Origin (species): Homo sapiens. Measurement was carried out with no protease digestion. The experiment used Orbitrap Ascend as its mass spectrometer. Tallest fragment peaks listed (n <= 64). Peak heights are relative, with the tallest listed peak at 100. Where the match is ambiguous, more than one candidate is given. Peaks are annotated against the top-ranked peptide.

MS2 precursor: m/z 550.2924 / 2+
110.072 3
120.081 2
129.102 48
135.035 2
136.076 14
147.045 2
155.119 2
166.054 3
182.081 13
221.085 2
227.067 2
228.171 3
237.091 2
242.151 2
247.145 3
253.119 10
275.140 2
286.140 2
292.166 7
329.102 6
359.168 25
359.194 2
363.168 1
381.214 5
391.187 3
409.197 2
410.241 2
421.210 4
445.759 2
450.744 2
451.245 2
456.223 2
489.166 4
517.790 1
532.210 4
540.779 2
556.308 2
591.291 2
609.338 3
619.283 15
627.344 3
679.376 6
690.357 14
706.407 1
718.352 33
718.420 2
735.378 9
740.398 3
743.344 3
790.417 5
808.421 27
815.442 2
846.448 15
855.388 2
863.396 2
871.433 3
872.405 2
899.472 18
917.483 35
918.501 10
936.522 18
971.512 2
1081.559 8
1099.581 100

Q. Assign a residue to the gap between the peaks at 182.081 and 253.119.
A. Gap 71.038: alanine (A), residue mass 71.037.

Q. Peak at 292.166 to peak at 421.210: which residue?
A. The residue matching the gap of 129.044 is glutamate (E), residue mass 129.043.

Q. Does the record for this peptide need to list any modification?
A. No modifications to list.

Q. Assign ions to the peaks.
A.
ion	m/z
y1	182.081
y2	253.119
y6	679.376
y7	808.421
y8	936.522
b2	292.166
b3	421.210
b8	918.501
y3-H2O	363.168
y7-H2O	790.417
b2-NH3	275.140
b8-NH3++	451.245
parent	1099.581
imm(Y)	136.076

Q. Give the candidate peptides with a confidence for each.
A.
* YKEGKLQAY, almost certain, 99%
Looks chimeric with: RSDPYVKAY/2 at m/z 549.78, with b3 359.168, y3 381.214, b4 456.223, b5 619.283, b6 718.352, y6 740.398, b7 846.448, b8 917.483